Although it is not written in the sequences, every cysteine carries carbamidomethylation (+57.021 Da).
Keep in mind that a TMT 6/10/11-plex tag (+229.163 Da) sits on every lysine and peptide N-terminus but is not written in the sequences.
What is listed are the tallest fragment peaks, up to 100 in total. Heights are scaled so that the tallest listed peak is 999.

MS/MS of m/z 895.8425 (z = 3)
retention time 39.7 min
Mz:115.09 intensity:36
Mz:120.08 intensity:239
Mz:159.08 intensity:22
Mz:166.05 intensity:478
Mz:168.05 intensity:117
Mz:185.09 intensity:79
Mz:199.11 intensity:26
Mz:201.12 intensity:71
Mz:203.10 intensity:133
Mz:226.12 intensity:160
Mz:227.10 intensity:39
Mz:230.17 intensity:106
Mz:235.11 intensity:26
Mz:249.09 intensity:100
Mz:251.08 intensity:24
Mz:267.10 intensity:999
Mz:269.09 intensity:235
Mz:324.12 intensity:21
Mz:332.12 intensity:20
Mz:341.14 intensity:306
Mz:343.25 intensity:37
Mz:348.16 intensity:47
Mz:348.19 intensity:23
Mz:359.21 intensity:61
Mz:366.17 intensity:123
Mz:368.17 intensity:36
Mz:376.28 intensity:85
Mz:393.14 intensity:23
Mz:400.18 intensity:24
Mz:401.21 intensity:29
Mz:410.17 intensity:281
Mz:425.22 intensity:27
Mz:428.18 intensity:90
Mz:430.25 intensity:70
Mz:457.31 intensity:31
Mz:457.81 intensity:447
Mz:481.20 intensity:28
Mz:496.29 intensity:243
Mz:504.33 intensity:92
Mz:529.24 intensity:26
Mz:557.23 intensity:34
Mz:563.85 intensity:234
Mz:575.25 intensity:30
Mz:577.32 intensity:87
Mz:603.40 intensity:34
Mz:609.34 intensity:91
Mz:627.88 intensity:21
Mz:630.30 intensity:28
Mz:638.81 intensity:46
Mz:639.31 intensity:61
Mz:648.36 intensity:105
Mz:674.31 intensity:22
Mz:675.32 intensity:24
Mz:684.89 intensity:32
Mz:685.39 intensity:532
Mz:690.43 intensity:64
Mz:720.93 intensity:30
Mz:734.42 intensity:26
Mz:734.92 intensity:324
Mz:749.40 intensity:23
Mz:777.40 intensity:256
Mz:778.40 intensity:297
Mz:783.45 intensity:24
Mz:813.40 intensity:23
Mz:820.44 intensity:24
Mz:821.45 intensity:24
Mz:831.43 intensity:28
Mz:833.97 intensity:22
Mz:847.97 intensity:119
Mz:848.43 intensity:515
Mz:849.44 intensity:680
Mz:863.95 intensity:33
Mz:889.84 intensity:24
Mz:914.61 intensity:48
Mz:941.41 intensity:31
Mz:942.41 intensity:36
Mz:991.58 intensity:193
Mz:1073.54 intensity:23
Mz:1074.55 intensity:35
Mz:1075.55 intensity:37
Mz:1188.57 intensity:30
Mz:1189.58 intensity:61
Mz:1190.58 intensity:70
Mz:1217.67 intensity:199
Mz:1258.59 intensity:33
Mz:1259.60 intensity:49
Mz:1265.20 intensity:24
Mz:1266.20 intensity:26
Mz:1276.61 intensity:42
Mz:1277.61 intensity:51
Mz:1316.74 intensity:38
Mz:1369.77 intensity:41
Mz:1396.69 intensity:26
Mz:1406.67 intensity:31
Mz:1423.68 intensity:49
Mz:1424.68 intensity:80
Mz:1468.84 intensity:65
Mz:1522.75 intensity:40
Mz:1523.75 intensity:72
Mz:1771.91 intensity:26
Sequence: LVKDPDQDVPEPGFSVQK
Certainty: 0.99
Close rivals: n/a
PTMs: only the fixed ones
Chemical formula: C113[13C]12H200N25[15N]3O36
Calculated mass: 2684.4994 Da
Error: +2.3 ppm
Organism: Oceanidesulfovibrio marinus
Residues the ladder does not order: V2-D4, P5-D6, P12-F14
Assigned peaks: y1 (376.28) | y2 (504.33) | y3 (603.40) | y4 (690.43) | y7 (991.58) | y7²⁺ (496.29) | y9 (1217.67) | y9²⁺ (609.34) | y10 (1316.74) | y14 (1771.91) | b1 (343.25) | b4 (914.61) | b4²⁺ (457.81) | b6²⁺ (563.85) | b7²⁺ (627.88) | b8 (1369.77) | b8²⁺ (685.39) | b9 (1468.84) | b9²⁺ (734.92) | b10²⁺ (783.45) | b11²⁺ (847.97) | precursor-H2O³⁺ (889.84) | internal PDQ (341.14) | immonium F (120.08) | tag ion (230.17)

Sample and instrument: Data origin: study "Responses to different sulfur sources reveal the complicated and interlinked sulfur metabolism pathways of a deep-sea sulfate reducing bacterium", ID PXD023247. Organism: Oceanidesulfovibrio marinus. Recorded for this sample: run type: fraction series; strain: CS1; material: cells. The digest was prepared with trypsin. For these measurements the instrument was Q Exactive Plus and fragmentation was done by HCD.